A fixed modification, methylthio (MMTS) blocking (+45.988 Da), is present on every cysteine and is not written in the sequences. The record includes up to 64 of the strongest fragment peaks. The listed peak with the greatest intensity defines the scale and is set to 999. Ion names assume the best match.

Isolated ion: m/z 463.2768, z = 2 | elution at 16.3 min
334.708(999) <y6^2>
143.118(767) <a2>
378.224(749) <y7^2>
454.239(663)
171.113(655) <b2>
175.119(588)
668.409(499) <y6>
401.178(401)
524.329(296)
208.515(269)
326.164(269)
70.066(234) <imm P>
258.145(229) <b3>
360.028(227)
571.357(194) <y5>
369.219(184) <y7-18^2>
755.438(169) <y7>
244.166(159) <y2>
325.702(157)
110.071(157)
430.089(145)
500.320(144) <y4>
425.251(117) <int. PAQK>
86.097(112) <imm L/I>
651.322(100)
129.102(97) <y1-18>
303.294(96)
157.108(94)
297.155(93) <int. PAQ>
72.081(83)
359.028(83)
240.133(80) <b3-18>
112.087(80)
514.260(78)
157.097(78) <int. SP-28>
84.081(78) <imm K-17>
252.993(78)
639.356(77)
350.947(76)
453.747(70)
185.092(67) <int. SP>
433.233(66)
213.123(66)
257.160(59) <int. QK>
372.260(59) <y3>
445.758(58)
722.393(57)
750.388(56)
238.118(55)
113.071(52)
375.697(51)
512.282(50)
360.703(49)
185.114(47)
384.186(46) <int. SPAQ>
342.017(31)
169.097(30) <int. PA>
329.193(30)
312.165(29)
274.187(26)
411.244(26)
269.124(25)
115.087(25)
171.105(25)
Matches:
1) GLSPAQKPK (0.99)
Modifications: none
Theoretical neutral mass: 924.5393 Da
Matched intensity: 55%
Neutral mass: 924.539 Da
Residues whose order the peaks leave open: G1-L2, P8-K9
Apparently also in the isolation window: REDIHVR/2 at m/z 462.75, with y1 175.119, y2 274.187, b3 401.178, y3 411.244, b4 514.260, y4 524.329, y5 639.356, b5 651.322, b6 750.388

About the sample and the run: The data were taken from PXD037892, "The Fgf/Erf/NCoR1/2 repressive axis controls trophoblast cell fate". The sample comes from Mus musculus. The sample: strain: TSGFP trophoblast stem cell line; material: trophoblast stem cells; genotype: Tbl1x-3xFlag overexpression; treatment: PD0325901; dose: 3 µM; extract: anti-FLAG co-immunoprecipitation of nuclear extract, on-bead digest; method: Q Exactive HF. Digestion was done with trypsin. The technique used to fragment the peptides was HCD.